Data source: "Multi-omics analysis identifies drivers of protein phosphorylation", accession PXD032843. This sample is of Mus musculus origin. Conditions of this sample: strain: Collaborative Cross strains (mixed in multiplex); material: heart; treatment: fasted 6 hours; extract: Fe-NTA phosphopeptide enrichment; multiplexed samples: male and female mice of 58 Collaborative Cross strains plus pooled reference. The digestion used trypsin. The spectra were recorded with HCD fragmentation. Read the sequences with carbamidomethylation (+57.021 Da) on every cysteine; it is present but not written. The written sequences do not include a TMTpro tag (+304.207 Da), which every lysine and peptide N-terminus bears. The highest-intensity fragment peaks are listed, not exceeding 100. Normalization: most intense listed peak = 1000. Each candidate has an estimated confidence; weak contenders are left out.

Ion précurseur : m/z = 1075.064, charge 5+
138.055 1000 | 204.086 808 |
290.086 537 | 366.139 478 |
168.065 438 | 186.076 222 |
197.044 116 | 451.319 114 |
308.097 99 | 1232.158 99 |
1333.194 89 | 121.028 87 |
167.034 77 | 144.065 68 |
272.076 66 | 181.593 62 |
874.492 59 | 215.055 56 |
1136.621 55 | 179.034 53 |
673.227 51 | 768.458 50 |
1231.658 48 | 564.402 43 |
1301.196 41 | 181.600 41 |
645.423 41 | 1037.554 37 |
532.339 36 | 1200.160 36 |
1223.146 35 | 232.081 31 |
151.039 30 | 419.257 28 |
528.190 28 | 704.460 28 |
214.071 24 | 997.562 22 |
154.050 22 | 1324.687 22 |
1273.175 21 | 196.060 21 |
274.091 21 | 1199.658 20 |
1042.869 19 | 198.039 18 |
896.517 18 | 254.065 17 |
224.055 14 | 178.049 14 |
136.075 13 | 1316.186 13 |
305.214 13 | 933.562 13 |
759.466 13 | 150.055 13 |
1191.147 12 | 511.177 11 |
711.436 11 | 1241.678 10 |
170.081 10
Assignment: NLINDYVSN(+2908.98)QTQGM(+15.99)IK
Certainty: 0.90
Modifications: an N-glycan of composition HexNAc5Hex6NeuGc3 on N9 and oxidation on M14 | Elemental formula: C203[13C]14H354N32[15N]4O116S | Calculated mass: 5370.2980 Da | Explained intensity: 81% | Protein: Serine protease inhibitor A3K (Serpina3k, P07759) | Measured neutral mass: 5370.284 Da | Residues the ladder does not order: S8-Q10
Fragment annotation: 451.319: y1, 564.402: y2, 711.436: y3, 768.458: y4, 896.517: y5, 997.562: y6, 419.257: b1, 532.339: b2, 645.423: b3, 759.466: b4, 874.492: b5, 1037.554: b6, 1136.621: b7, 704.460: y4-CH4SO, 933.562: y6-CH4SO, 138.055: oxonium HexNAc fragment, 144.065: oxonium HexNAc fragment, 168.065: oxonium HexNAc-2H2O, 186.076: oxonium HexNAc-H2O, 204.086: oxonium HexNAc, 290.086: oxonium NeuGc-H2O, 308.097: oxonium NeuGc, 366.139: oxonium HexHexNAc, 528.190: oxonium Hex2HexNAc, 1231.658: Y0^2, 1333.194: Y1^2, 136.075: imm. Y, 305.214: cleaved tag, 1232.158: Y0^2 iso1